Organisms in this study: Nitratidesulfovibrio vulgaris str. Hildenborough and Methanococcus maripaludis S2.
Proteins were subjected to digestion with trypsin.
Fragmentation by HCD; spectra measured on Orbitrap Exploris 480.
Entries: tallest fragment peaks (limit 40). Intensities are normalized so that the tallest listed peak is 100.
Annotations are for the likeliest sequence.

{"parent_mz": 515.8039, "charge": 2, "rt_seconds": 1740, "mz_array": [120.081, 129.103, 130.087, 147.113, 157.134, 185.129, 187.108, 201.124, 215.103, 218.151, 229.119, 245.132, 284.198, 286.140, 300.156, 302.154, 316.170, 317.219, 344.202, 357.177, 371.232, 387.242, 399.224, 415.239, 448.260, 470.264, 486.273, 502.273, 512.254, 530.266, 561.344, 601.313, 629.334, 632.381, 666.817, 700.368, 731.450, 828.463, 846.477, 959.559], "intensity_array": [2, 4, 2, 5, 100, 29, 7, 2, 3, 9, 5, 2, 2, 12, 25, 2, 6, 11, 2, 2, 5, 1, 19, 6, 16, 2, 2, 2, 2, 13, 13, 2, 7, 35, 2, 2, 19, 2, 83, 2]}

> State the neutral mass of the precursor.
1029.593 Da, i.e. (m/z − 1.00728) × 2.

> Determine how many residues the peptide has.
10 residues in total.

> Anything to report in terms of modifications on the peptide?
Negative.

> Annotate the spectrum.
147.113 -> y1+ +K; 218.151 -> y2+ +A; 317.219 -> y3+ +V; 448.260 -> y4+ +M; 561.344 -> y5+ +I; 632.381 -> y6+ +A; 731.450 -> y7+ +V; 846.477 -> y8+ +D; 959.559 -> y9+ +I; 185.129 -> b2+ +AI; 300.156 -> b3+ +D; 399.224 -> b4+ +V; 470.264 -> b5+ +A; 129.103 -> y1-H2O+; 130.087 -> y1-NH3+; 201.124 -> y2-NH3+; 828.463 -> y8-H2O+; 157.134 -> a2+; 371.232 -> a4+; 187.108 -> internal-DV-CO; 215.103 -> internal-DV; 229.119 -> internal-ID; 245.132 -> internal-IM; 284.198 -> internal-VAI; 286.140 -> internal-DVA; 302.154 -> internal-MVA; 316.170 -> internal-AIM; 344.202 -> internal-IMV; 415.239 -> internal-VAIM

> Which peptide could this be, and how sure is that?
AIDVAIMVAK
P(correct): 0.99
Other contenders: none found

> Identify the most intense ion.
The peak at m/z 157.134 is the ion a2+, which here means the first 2 residues (AI), charge 1+, minus CO.

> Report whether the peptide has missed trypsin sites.
Missed cleavages: none.

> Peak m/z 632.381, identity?
m/z 632.381 corresponds to y6+, i.e. the last 6 residues (AIMVAK), charge 1+.